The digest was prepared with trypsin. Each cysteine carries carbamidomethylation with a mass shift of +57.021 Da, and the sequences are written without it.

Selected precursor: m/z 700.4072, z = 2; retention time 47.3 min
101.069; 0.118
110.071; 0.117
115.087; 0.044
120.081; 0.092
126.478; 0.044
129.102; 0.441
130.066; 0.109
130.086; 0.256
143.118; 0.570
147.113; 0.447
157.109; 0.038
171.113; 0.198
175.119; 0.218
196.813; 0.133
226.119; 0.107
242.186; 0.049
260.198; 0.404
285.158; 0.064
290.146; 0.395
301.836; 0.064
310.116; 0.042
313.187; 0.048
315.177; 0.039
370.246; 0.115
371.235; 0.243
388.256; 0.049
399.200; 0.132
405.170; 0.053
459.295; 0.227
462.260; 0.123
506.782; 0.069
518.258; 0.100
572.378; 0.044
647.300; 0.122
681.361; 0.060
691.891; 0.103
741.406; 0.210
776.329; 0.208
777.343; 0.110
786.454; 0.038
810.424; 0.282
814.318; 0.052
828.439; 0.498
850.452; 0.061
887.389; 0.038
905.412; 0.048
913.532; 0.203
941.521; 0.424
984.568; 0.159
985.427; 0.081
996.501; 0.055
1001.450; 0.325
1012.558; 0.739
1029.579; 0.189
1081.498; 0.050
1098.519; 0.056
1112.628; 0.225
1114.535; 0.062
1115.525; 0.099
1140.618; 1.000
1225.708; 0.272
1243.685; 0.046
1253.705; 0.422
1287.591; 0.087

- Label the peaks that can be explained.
  b10: 1140.618
b9: 1012.558
b7: 828.439
y1: 147.113
y1-H2O: 129.102
b8: 941.521
b11: 1253.705
y2: 260.198
b7-H2O: 810.424
y11-H2O: 1225.708
y1-NH3: 130.086
b3: 371.235
y4: 459.295
a10: 1112.628
b6: 741.406
a8: 913.532
y9: 1029.579
a9: 984.568
b8-H2O++: 462.260
y3-H2O: 370.246
precursor-NH3++: 691.891
b9++: 506.782
y2-H2O: 242.186
y3: 388.256
internal IAQ: 313.187
y5: 572.378

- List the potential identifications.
  RITPSWSIAQLK
ID confidence: secure, 99%

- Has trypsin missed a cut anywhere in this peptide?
  Total missed: 1 (after R1).

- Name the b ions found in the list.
  b3, b6, b7, b8, b9, b10 and b11.